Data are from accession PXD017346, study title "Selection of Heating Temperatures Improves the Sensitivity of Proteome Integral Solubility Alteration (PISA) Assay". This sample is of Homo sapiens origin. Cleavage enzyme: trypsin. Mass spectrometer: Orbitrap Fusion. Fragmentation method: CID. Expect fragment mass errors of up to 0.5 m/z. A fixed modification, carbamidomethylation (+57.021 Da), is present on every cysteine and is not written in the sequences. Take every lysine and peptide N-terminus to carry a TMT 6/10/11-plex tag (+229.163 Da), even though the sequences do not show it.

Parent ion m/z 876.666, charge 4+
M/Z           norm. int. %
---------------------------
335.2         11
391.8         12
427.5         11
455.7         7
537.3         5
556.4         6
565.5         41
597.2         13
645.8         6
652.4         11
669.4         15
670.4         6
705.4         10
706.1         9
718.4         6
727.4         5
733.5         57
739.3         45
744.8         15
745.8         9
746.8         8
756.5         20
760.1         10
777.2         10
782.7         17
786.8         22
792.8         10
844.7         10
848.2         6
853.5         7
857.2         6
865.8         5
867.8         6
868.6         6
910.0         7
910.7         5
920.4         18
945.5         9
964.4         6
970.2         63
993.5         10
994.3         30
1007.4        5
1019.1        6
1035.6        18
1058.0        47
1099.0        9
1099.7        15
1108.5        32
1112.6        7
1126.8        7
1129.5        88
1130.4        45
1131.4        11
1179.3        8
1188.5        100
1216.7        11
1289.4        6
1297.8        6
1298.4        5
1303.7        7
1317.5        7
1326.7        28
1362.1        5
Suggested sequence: GVGLLIAGYDDMGPHIFQTCPSANYFDCR (very strong, 99%)
Modifications: only the fixed ones
Formula: C152[13C]4H232N39[15N]O46S3
Calculated mass: 3502.6311 Da
Backbone bonds with an ion: 15 of 28
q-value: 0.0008
Protein's organism: Homo sapiens
Cleavage: one end was not made by the enzyme
Fragment ions:
y2 335.2
y4 597.2
y7 945.5
y9 1129.5
y9++ 565.5
y10 1289.4
y17++ 1035.6
y21++ 1297.8
b4 556.4
b5 669.4
b6 782.7
b6++ 391.8
b7 853.5
b7++ 427.5
b8 910.7
b11 1303.7
b16++ 920.4
b17++ 993.5
b18++ 1058.0
b19++ 1108.5
y9-NH3 1112.6
b19-H2O++ 1099.0
b20-H2O++ 1179.3
b11++ or b5-NH3 652.4
y12++ or y5 760.1
b10 or b20++ 1188.5
b5 M+1 670.4
y9 M+1 1130.4